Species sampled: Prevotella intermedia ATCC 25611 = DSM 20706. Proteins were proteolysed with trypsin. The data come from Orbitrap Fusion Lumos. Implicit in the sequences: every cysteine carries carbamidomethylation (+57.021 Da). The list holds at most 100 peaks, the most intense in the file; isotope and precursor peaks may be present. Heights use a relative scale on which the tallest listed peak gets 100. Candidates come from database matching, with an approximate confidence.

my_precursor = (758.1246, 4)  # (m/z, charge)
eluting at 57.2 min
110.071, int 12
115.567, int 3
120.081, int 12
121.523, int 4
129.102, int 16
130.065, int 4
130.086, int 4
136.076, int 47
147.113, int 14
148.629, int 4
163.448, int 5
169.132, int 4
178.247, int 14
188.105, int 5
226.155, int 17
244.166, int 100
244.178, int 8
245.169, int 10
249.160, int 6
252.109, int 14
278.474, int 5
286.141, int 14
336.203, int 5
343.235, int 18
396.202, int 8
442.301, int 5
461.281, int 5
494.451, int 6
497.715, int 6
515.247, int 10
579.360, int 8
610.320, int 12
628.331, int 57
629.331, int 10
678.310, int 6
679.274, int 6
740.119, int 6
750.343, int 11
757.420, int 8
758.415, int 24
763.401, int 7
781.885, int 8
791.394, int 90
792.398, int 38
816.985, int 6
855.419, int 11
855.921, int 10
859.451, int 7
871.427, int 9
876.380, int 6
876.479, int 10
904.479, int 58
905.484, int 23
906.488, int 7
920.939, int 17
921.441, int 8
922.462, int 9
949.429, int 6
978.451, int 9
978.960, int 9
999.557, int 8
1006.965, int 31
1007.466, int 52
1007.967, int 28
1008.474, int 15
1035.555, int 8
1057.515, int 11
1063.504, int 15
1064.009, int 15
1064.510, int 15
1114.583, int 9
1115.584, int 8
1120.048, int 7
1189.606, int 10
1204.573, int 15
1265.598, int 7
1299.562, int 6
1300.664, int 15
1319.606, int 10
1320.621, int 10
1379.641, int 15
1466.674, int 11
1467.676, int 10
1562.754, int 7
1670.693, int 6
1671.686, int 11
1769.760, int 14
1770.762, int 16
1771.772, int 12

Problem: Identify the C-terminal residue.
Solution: K (lysine).

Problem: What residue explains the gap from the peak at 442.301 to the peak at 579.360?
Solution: Spacing 137.059 -> histidine (H), residue mass 137.059.

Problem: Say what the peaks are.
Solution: {"147.113": "y1 +K", "244.166": "y2 +P", "343.235": "y3 +V", "442.301": "y4 +V", "579.360": "y5 +H", "999.557": "y8 +EYK", "1114.583": "y9 +D", "1300.664": "y10 +W", "1562.754": "y12 +DF", "781.885": "y12²⁺", "855.419": "y13²⁺ +F", "920.939": "y14²⁺ +M", "978.451": "y15²⁺ +D", "1006.965": "y16²⁺ +G", "1063.504": "y17²⁺ +L", "1120.048": "y18²⁺ +L", "515.247": "b5", "628.331": "b6 +I", "791.394": "b7 +Y", "396.202": "b7²⁺", "904.479": "b8 +L", "1189.606": "b11 +LGD", "129.102": "y1-H2O", "130.086": "y1-NH3", "226.155": "y2-H2O", "610.320": "b6-H2O", "763.401": "a7", "876.479": "a8", "286.141": "LGD internal", "336.203": "HVV internal", "110.071": "imm. H", "120.081": "imm. F", "136.076": "imm. Y", "245.169": "y2+i", "629.331": "b6+i", "792.398": "b7+i", "855.921": "y13²⁺+i", "905.484": "b8+i", "906.488": "b8+2i", "921.441": "y14²⁺+i", "978.960": "y15²⁺+i", "1007.466": "y16²⁺+i", "1007.967": "y16²⁺+2i", "1008.474": "y16²⁺+3i", "1064.009": "y17²⁺+i", "1064.510": "y17²⁺+2i", "1115.584": "y9+i"}

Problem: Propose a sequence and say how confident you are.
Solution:
1. DKAEAIYLLGDMFDFWDEYKHVVPK (confidence 0.99)

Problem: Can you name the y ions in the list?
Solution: y1, y2, y3, y4, y5, y8, y9, y10, y12, y13, y14, y15, y16, y17 and y18.

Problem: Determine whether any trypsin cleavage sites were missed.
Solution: It contains 2, located after K2 and K20.